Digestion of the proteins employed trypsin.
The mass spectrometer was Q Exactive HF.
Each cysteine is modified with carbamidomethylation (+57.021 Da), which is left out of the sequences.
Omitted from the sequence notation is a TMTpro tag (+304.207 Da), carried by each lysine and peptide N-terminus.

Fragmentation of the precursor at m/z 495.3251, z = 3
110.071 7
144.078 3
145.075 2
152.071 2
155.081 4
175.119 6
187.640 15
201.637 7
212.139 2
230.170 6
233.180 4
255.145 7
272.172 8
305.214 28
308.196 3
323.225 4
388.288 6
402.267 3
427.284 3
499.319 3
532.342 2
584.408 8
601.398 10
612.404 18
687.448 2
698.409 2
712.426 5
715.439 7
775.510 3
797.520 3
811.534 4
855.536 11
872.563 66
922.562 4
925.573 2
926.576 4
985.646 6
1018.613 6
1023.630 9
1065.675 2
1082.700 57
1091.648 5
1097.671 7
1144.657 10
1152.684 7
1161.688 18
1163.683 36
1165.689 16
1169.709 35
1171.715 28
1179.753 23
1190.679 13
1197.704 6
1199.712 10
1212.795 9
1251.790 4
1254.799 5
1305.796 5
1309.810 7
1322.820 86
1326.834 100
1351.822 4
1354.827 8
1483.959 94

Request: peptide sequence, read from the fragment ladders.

The precursor ion at m/z 495.3251 carries charge 3+, so its neutral mass is 1482.953 Da.

The y series goes from the C-terminus, and its starting value is water plus a proton (19.018):
y1 175.119: +156.101 = R
y2 272.172: +97.053 = P
y4 775.510: +503.338 = perhaps A + K(+304.21) (order unknown)
y5 872.563: +97.053 = P
y6 985.646: +113.083 = L/I
y7 1082.700: +97.054 = P
The last y ion falls 401.26 short of MH+, which corresponds to P with the terminal +304.21

b series read N-terminus first; origin at a proton (1.007):
b1 402.267: +401.260 = P with the terminal +304.21
b2 499.319: +97.052 = P
b3 612.404: +113.085 = L/I
b ion 1212.795: +600.391 = a gap (residues unknown)
Last b ion to MH+ minus water: 253.16 = perhaps P + R (order unknown)

That gives PPLP[gap 503.338]PR; these steps do not settle the rest. I and L are not distinguished.

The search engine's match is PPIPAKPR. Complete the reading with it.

- AK(+304.21): calculated 503.339, observed 503.338
Its calculated mass is 1482.953 Da, and the precursor gives 1482.953.

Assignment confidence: strong
Other contenders: PPIAPKPR (very weak)
Matched peaks (top candidate): 175.119 -> y1, 255.145 -> y2-NH3, 272.172 -> y2, 305.214 -> tag ion, 308.196 -> internal PIP, 402.267 -> b1, 499.319 -> b2, 584.408 -> a3, 601.398 -> internal PAK, 612.404 -> b3, 687.448 -> y3-NH3, 775.510 -> y4, 811.534 -> internal PIPAK, 855.536 -> y5-NH3, 872.563 -> y5, 985.646 -> y6, 1065.675 -> y7-NH3, 1082.700 -> y7, 1212.795 -> b6, 1483.959 -> parent